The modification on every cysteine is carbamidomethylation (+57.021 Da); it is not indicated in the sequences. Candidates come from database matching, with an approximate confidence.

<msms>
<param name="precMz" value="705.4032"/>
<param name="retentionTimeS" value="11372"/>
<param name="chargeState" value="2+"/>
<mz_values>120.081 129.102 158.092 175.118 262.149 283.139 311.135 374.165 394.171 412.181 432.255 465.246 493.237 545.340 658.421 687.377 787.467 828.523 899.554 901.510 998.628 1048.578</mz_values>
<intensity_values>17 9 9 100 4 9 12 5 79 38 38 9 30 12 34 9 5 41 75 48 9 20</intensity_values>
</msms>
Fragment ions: 658.42: y6 | 828.52: y8 +GL | 899.55: y9 +A | 998.63: y10 +V | 311.14: b4 | 412.18: b5 +T | 129.10: y1-H2O | 394.17: b5-H2O | 493.24: b6-H2O | 283.14: a4
Possible identities:
* (-17.03)-QAGATVAGLGIVIEK (confidence 0.90)
Mods: cyclisation to pyroglutamate on the N-terminus
Elemental formula: C63H108N16O20
Calculated monoisotopic mass: 1408.7926 Da
Bonds covered: 5 of 14
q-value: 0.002
Protein match: Xanthine phosphoribosyltransferase (xpt, Q88CB6)
Position in protein: 142-156
Organism: Pseudomonas putida
Residues whose order the peaks leave open: Q1-A4, G8-L9, G10-K15
Probable second peptide in the scan: GTTTFNELLGLSR, charge 2, m/z 704.88; its peaks: 175.12: y1 | 262.15: y2 | 432.26: y4 | 545.34: y5 | 787.47: y7 | 901.51: y8 | 1048.58: y9

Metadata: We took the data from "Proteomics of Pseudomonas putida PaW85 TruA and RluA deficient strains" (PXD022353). The biological material was derived from Pseudomonas putida KT2440. Conditions of this sample: strain: PaW85 (KT2440 isogenic); material: whole cells; genotype: rluA deletion; medium: M9 glucose + casamino acids; time: mid-log phase. The enzyme used for digestion was trypsin. Note that the instrument was LTQ Orbitrap XL.